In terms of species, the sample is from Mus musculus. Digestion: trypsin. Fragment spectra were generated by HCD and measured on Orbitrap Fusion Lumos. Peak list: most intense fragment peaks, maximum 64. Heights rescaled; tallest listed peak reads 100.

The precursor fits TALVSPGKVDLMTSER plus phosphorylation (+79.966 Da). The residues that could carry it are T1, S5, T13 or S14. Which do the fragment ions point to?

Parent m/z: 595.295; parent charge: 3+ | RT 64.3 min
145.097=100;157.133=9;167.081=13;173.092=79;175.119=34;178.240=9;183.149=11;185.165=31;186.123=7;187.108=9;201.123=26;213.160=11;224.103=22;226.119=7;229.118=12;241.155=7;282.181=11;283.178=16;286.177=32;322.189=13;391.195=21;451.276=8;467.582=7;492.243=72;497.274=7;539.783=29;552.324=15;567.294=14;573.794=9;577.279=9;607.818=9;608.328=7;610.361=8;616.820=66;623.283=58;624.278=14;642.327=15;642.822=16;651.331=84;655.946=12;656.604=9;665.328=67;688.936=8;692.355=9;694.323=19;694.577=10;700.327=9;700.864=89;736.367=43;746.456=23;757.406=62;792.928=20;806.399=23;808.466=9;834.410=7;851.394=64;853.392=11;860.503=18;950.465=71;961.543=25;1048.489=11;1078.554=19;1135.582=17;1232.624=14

It sits on S5: TALVS[+79.9663]PGKVDLMTSER. The fragment evidence, b2 at 173.092, b3 at 286.177 and y14 2+ at 806.399, agrees with S5 but not with T1. Putting the modification on S5 matches y4 at 492.243, y11 2+ at 616.820 and y8 at 950.465; putting it on T13 does not. Localization to S5 is in line with y4 at 492.243, y11 2+ at 616.820 and y8 at 950.465; localization to S14 is not.

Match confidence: 99%
Fragment assignments: a2 = 145.097 | y13-H3PO4 2+ = 700.864 | y12-H3PO4 2+ = 651.331 | b2 = 173.092 | y4 = 492.243 | y8 = 950.465 | y11 2+ = 616.820 | y7 = 851.394 | y14-H3PO4 2+ = 757.406 | y5 = 623.283 | y6 = 736.367 | y1 = 175.119 | b3 = 286.177 | LV-CO internal = 185.165 | y9 2+ = 539.783 | DL-CO internal = 201.123 | y14 2+ = 806.399 | y3 = 391.195 | y15-H3PO4 2+ = 792.928 | y9 = 1078.554 | y10 = 1135.582 | PGK internal = 283.178 | y11 = 1232.624 | DL internal = 229.118 | LV internal = 213.160 | y11-H2O 2+ = 607.818 | y12 2+ = 700.327 | PGKVDL internal = 610.361 | PGKVD internal = 497.274 | GK internal = 186.123 | b8 = 834.410